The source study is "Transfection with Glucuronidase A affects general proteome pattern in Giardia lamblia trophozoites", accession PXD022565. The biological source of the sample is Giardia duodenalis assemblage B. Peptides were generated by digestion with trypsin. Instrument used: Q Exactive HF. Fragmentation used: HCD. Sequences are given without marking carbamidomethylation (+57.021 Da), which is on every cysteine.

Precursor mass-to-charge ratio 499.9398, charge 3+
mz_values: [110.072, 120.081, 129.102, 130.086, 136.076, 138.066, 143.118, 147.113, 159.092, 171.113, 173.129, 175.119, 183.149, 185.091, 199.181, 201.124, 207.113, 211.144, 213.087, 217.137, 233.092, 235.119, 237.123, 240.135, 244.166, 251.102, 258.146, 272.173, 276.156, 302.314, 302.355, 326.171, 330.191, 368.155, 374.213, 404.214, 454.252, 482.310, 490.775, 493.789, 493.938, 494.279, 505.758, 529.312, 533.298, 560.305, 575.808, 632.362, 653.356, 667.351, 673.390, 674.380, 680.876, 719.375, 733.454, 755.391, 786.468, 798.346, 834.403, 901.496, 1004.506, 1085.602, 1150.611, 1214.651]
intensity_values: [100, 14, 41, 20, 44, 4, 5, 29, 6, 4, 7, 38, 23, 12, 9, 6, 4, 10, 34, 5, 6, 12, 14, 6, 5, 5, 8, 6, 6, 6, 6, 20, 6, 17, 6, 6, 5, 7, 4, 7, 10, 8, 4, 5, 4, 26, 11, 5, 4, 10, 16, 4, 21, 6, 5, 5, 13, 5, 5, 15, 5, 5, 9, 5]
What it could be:
1) HPIYIDRDVLEK | 99%
Modifications: none
Bonds covered: 7 of 11
Observed mass: 1496.798 Da
Order taken from the database: I5-D8, V9-L10
Peak labels: 110.072 H immonium; 129.102 y1-H2O; 130.086 y1-NH3; 136.076 Y immonium; 147.113 y1; 235.119 b2; 258.146 y2-H2O; 276.156 y2; 330.191 b3-H2O; 454.252 y11^3; 493.938 p-H2O^3; 494.279 y8^2; 505.758 b8^2; 575.808 y9^2; 632.362 y10^2; 667.351 b11-H2O^2; 680.876 y11^2; 1150.611 y9
Likely co-fragmented peptide: PDLLGVQEK, 2+, precursor 499.78. Ions: 213.087 b2; 326.171 b3; 404.214 y3; 560.305 y5; 673.390 y6; 786.468 y7; 901.496 y8